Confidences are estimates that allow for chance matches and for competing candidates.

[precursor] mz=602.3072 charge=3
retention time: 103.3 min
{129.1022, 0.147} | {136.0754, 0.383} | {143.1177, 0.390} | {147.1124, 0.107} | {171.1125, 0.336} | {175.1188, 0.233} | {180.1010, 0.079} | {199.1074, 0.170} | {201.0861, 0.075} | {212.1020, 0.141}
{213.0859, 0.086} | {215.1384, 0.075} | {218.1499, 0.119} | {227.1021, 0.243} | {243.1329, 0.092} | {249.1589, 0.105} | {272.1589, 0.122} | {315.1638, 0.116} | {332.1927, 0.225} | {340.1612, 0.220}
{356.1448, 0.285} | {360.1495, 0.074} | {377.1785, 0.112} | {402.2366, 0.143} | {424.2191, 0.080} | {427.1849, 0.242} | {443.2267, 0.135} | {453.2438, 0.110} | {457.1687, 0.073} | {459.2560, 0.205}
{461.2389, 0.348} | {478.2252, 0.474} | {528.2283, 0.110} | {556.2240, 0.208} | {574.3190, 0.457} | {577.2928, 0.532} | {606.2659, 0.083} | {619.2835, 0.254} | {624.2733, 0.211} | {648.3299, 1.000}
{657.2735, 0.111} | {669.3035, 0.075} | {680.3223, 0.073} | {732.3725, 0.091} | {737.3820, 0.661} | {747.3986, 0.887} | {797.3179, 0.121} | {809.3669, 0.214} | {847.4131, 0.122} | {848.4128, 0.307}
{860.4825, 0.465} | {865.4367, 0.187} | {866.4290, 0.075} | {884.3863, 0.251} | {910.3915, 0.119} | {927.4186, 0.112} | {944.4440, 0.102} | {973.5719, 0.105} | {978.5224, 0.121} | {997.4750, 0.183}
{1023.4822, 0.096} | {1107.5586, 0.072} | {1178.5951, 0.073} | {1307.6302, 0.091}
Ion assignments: 129.1022: y_1-H2O; 136.0754: Imm-Y; 143.1177: a_2; 147.1124: y_1; 171.1125: b_2; 218.1499: y_2; 272.1589: b_3; 315.1638: y_3-NH3; 332.1927: y_3; 356.1448: int(PEE); 424.2191: y_7-H2O++; 443.2267: y_4-H2O; 461.2389: y_4; 556.2240: int(PEEAE); 574.3190: y_5; 669.3035: int(PEEAEL); 680.3223: b_7-H2O; 737.3820: y_6; 809.3669: b_8-H2O; 848.4128: y_7-NH3; 865.4367: y_7; 978.5224: y_8; 1107.5586: y_9; 1178.5951: y_10; 1307.6302: y_11
Putative peptide: GLTPEEAELQYLENAK (prob. 0.90)
Modifications: none
Monoisotopic mass: 1803.8891 Da
Precursor error: +5.9 ppm
Matched intensity: 40%
Bonds covered: 13 of 15
From protein: Protein 4.1 homolog,Cytoskeletal protein 4.1,Band 4.1-like protein 1,Band 4.1-like protein 2,Protein 4.1,Band 4.1-like protein 3 (MEDL_32026, A0A8S3SC82)
Order not shown by the fragments: G1-L2, P4-E5

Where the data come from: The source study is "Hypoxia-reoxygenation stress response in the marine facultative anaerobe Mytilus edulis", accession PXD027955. The origin of the sample is Mytilus edulis. Experimental condition: material: digestive gland mitochondria; extract: phosphoprotein enrichment; treatment: normoxic control. Digest: trypsin. The mass spectrometer was Q Exactive.